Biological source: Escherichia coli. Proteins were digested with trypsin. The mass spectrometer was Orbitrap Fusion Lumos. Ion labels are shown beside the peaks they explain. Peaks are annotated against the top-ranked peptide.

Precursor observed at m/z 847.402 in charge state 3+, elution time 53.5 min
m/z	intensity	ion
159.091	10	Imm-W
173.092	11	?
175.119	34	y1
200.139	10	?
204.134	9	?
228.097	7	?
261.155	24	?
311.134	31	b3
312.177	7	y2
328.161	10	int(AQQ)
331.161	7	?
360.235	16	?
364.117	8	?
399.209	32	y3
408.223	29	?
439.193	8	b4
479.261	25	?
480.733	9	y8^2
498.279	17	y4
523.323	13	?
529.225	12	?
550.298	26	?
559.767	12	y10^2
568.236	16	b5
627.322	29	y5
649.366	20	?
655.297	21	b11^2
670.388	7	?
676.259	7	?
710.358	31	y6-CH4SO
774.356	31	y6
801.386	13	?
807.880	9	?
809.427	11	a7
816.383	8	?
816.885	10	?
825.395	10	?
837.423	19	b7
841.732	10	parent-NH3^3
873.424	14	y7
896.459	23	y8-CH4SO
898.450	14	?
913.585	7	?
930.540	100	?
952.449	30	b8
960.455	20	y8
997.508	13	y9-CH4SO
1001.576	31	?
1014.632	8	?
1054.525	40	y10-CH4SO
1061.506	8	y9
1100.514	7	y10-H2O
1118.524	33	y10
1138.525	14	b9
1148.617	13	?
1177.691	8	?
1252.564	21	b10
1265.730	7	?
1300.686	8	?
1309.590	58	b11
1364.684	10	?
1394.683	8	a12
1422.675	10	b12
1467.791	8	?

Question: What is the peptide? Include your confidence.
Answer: [Gln->pyro-Glu]-QAQQELRDWNGLGTSVM[Oxidation]EVSHR
ID confidence: confident, 99%